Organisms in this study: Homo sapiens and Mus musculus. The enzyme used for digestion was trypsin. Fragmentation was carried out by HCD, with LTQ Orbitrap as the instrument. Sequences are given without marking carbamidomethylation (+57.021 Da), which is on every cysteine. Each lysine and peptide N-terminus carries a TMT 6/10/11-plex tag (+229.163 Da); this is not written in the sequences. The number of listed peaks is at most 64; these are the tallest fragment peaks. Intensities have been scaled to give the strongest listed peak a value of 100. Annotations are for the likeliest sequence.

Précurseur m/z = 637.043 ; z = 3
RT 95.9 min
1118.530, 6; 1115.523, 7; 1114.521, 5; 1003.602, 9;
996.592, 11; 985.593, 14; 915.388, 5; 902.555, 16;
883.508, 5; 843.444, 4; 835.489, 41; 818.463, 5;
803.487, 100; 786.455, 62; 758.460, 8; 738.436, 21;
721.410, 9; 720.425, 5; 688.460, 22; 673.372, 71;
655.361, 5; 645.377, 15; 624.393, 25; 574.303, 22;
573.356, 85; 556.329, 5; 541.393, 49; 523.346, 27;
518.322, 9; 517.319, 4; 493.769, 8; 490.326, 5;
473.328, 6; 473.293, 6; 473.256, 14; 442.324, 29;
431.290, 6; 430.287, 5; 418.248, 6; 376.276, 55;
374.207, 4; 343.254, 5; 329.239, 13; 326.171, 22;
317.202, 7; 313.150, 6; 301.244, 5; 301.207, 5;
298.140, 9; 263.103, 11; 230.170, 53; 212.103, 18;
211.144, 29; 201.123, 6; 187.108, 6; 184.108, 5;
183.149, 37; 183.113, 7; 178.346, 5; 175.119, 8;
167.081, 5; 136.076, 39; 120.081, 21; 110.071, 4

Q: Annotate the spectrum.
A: 376.276 y1 +K; 523.346 y2 +F; 624.393 y3 +T; 738.436 y4 +N; 835.489 y5 +P; 418.248 y5²⁺; 329.239 b1 +V; 442.324 b2 +L; 541.393 b3 +V; 688.460 b4 +F; 803.487 b5 +D; 902.555 b6 +V; 1003.602 b7 +T; 720.425 y4-H2O; 721.410 y4-NH3; 818.463 y5-NH3; 985.593 b7-H2O; 301.244 a1; 183.113 internal-VT-H2O; 184.108 internal-PN-CO; 201.123 internal-VT; 212.103 internal-PN; 263.103 internal-FD; 313.150 internal-PNT; 120.081 immonium F; 230.170 cleaved tag

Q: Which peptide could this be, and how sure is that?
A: VLVFDVTAPNTFK
Probability: 0.99